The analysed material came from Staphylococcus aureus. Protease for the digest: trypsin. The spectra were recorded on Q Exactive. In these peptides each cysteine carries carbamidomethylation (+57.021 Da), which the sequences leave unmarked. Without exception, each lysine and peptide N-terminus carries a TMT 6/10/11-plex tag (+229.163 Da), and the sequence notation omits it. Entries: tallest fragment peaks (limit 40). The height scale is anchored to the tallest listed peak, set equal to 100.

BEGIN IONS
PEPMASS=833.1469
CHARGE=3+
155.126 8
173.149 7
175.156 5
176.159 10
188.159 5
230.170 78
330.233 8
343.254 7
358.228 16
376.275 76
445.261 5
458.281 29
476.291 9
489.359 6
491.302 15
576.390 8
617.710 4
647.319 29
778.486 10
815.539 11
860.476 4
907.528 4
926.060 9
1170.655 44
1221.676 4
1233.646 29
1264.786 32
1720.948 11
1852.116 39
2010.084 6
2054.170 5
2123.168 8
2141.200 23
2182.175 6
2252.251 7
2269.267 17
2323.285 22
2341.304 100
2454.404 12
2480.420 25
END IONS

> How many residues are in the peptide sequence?
The peptide has 14 residues.

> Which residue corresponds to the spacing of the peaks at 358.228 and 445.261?
Peak-to-peak difference 87.033; matches serine (S), residue mass 87.032.

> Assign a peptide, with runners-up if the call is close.
QSSDNKDKETTSIK
Match confidence: 0.99
Alternative assignments: nothing close

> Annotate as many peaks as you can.
mz,ion
230.170,whole tag
330.233,a1
358.228,b1
376.275,y1
445.261,b2
489.359,y2
576.390,y3
647.319,b4
778.486,y5
860.476,b9²⁺
907.528,y6
926.060,y10²⁺
1233.646,b7
1264.786,y7
2123.168,y13-NH3

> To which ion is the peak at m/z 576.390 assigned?
For m/z 576.390, the assignment is y3: the last 3 residues (SIK), charge 1+.

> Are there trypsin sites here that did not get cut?
It contains 2, located after K6 and K8.

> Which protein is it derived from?
Staphyloferrin B ABC transporter substrate-binding protein SirA (sirA, A0AAP6WSD9), residues 28 to 41.